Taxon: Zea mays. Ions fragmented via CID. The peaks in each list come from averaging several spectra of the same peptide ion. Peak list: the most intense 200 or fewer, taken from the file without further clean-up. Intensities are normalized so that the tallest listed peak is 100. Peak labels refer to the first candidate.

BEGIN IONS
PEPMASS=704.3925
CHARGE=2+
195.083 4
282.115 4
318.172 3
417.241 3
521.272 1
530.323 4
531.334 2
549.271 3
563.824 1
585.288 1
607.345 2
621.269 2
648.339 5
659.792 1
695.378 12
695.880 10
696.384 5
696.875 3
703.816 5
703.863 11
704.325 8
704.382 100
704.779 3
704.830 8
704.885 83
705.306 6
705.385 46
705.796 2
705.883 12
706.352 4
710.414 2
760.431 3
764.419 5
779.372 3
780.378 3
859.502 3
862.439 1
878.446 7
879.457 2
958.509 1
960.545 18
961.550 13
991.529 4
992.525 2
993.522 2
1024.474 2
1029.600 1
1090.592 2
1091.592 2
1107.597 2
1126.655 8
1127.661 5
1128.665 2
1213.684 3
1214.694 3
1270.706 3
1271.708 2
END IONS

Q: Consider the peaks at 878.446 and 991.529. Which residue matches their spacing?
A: The separation is 113.083, consistent with leucine or isoleucine (L/I) at residue mass 113.084.

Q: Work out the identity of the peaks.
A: 318.172 y3 | 417.241 y4 | 530.323 y5 | 760.431 y7 | 859.502 y8 | 1029.600 y10 | 1126.655 y11 | 563.824 y11++ | 1213.684 y12 | 607.345 y12++ | 1270.706 y13 | 195.083 b2 | 282.115 b3 | 549.271 b6 | 648.339 b7 | 779.372 b8 | 878.446 b9 | 991.529 b10 | 1090.592 b11 | 521.272 a6 | 695.378 p-H2O++ | 704.382 p++ | 531.334 y5 isotope | 695.880 p-H2O++ isotope | 696.384 p-H2O++ 2nd isotope | 696.875 p-H2O++ 3rd isotope | 704.885 p++ isotope | 705.385 p++ 2nd isotope | 705.883 p++ 3rd isotope | 780.378 b8 isotope | 879.457 b9 isotope | 992.525 b10 isotope | 993.522 b10 2nd isotope | 1091.592 b11 isotope | 1127.661 y11 isotope | 1128.665 y11 2nd isotope | 1214.694 y12 isotope | 1271.708 y13 isotope

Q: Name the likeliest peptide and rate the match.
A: HGSPGIVMVLVGNK, probability 99%

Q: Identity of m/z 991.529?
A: m/z 991.529 is identified as b10, representing the first 10 residues (HGSPGIVMVL), charge 1+.

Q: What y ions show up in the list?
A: y3, y4, y5, y7, y8, y10, y11, y12 and y13.

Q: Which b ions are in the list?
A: b2, b3, b6, b7, b8, b9, b10 and b11.